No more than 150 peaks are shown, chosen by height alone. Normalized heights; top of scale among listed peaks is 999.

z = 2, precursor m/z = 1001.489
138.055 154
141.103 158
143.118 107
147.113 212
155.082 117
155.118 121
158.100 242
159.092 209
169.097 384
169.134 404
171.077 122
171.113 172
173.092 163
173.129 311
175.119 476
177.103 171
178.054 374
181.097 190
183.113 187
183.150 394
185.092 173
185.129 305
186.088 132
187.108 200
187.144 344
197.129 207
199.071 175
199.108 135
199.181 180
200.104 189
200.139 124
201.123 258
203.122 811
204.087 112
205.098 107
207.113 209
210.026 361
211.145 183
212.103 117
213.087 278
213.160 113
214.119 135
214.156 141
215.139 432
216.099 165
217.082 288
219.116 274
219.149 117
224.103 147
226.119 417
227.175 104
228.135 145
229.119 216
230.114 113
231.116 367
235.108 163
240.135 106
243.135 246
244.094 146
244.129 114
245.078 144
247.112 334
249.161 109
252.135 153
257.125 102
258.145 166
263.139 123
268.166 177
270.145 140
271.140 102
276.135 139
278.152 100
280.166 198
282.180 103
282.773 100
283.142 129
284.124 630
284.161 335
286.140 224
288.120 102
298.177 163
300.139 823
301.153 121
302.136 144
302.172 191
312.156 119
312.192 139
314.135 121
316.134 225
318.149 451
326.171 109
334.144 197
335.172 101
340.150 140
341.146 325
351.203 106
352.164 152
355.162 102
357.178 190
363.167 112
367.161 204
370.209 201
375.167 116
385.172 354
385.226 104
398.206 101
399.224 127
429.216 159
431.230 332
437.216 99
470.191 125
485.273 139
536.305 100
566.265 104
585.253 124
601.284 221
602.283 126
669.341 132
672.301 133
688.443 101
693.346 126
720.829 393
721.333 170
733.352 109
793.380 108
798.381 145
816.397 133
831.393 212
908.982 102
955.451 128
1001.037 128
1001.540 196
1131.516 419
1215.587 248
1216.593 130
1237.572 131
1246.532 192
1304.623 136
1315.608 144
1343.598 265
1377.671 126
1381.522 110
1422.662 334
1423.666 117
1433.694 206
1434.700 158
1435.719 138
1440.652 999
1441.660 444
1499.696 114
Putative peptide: not identified

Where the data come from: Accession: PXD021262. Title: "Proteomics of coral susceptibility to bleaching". Conditions of this sample: organism: Montipora capitata; material: coral tissue and skeletal matrix. Digestion enzyme: trypsin. MS instrument: Q Exactive | fragmentation: HCD.